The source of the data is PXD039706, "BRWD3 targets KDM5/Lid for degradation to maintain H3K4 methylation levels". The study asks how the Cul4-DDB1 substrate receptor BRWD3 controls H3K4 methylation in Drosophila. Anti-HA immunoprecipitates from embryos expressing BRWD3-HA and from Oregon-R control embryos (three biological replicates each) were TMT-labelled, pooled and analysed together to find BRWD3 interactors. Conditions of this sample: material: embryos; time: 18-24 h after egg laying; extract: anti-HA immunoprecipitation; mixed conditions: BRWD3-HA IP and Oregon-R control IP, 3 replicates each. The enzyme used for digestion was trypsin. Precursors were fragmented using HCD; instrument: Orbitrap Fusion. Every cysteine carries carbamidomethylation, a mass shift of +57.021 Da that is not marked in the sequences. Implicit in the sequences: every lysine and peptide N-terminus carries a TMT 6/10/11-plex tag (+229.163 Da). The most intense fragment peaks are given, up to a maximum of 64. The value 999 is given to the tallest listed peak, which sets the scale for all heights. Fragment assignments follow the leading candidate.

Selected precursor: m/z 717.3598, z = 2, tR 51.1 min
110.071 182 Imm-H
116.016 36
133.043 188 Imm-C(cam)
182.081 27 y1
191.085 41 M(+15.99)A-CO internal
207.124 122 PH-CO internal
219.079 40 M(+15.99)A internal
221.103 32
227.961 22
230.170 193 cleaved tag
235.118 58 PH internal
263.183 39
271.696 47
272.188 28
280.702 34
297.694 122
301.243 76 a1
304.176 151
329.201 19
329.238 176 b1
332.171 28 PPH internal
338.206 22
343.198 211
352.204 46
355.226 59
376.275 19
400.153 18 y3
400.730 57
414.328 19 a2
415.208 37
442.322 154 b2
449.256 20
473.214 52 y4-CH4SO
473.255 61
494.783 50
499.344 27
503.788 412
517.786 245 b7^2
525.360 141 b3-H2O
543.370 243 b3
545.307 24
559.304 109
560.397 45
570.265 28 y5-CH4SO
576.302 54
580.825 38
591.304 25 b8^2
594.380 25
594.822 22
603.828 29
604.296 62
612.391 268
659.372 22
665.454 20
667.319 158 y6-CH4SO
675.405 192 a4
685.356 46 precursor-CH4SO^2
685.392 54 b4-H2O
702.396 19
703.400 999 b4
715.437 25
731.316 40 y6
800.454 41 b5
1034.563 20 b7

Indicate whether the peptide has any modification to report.
Yes. On the peptide: oxidation on M8.

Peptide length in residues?
It contains 10 residues.

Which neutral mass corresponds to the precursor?
1432.705 Da, obtained as 2 × (m/z − 1.00728).

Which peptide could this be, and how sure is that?
VITCPPHM(+15.99)AY
Match confidence: 99%